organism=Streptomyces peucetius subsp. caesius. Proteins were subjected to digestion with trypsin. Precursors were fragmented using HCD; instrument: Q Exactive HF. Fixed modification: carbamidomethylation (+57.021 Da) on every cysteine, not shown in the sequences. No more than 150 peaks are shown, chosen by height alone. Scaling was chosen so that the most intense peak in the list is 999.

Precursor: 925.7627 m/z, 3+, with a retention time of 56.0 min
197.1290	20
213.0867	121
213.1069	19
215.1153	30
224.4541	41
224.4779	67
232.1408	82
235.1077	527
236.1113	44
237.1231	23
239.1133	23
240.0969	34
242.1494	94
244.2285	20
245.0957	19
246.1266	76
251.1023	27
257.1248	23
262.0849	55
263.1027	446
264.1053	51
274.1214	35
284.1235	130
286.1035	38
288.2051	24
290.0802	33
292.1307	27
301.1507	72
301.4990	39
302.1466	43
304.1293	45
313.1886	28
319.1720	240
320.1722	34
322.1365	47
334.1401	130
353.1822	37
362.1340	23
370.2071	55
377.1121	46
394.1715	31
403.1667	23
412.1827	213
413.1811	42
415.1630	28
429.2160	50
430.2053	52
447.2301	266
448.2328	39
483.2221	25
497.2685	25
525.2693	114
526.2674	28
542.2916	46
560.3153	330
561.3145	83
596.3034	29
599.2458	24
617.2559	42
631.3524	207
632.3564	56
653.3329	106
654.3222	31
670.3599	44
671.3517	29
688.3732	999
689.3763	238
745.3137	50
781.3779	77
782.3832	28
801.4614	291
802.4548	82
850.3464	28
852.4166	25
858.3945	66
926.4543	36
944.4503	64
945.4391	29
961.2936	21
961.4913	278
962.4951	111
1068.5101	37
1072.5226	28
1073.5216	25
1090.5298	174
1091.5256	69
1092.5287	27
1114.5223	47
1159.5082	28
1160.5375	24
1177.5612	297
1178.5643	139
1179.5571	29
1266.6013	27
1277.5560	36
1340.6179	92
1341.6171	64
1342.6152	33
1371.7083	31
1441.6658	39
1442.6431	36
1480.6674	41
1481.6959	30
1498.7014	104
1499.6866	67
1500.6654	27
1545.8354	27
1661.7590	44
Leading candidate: DFAPDAQLQQYGTYSECLGALQSGR - 0.99
Mods: only the fixed ones
Mass error: +2.0 ppm
Bonds covered: 19 of 24
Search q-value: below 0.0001
Neutral mass: 2774.266 Da
Residues the ladder does not order: D1-F2, P4-A6, G24-R25
Fragment annotation:
- y7, 688.37
- a2, 235.11
- b2, 263.10
- y5, 560.32
- y11, 1177.56
- y8, 801.46
- y9, 961.49
- y4, 447.23
- y3, 319.17
- y7 M+1, 689.38
- internal PDAQ, 412.18
- y6, 631.35
- y10, 1090.53
- y11 M+1, 1178.56
- internal APD, 284.12
- b3, 334.14
- internal PD, 213.09
- internal PDAQL, 525.27
- y9 M+1, 962.50
- y14, 1498.70
- internal QL, 242.15
- y12, 1340.62
- y5 M+1, 561.31
- y2, 232.14
- internal CL-CO, 246.13
- y10 M+1, 1091.53
- b8, 858.39
- y12 M+1, 1341.62
- y6 M+1, 632.36
- internal EC-CO, 262.08
- internal QLQ, 370.21
- y4-NH3, 430.21
- b2 M+1, 264.11
- y4-H2O, 429.22
- b7, 745.31
- b10, 1114.52
- internal SEC, 377.11
- a2 M+1, 236.11
- y7-H2O, 670.36
- y15, 1661.76
- y3-NH3, 302.15
- b4-H2O, 413.18
- b6, 617.26
- y13, 1441.67
- y4 M+1, 448.23
- internal CL, 274.12
- y3 M+1, 320.17
- internal EC, 290.08
- y12 M+2, 1342.62
- y2-NH3, 215.12
- y7-NH3, 671.35
- y10-H2O, 1072.52
- internal AQL, 313.19
- internal QY, 292.13
- y10 M+2, 1092.53
- internal YS, 251.10
- y10-H2O M+1, 1073.52
- y11-NH3, 1160.54
- b6-H2O, 599.25
- internal QQ, 257.12
- internal ECL, 403.17